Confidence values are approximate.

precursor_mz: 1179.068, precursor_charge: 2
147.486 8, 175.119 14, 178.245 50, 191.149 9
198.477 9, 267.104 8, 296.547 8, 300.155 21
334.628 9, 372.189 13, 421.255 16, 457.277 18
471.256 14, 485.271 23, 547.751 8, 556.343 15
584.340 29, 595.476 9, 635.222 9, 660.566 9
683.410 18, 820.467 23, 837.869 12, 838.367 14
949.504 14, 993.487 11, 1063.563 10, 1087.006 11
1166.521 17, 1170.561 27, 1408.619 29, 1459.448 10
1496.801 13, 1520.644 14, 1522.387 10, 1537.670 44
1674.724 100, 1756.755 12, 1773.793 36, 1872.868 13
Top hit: GKADIVVHENQNNQMEEVFR (prob. 0.99)
Mods: none; Theoretical neutral mass: 2356.1230 Da; Share of listed intensity explained: 74%; Bond coverage: 10 of 19; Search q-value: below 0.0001; Precursor neutral mass: 2356.121 Da
Peak labels:
- y1+, 175.119
- internal-ADI, 300.155
- b4+, 372.189
- y3+, 421.255
- a5+, 457.277
- b5+, 485.271
- a6+, 556.343
- b6+, 584.340
- b7+, 683.410
- b8+, 820.467
- y13++, 837.869
- y13++ isotope, 838.367
- b9+, 949.504
- y16++, 993.487
- b10+, 1063.563
- y9+, 1166.521
- precursor-NH3++, 1170.561
- y11+, 1408.619
- y12-NH3+, 1520.644
- y12+, 1537.670
- y13+, 1674.724
- y14-NH3+, 1756.755
- y14+, 1773.793
- y15+, 1872.868

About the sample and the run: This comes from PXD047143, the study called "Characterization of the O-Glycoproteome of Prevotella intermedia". Origin (species): Prevotella intermedia ATCC 25611 = DSM 20706. Protease: trypsin. The data come from Orbitrap Fusion Lumos.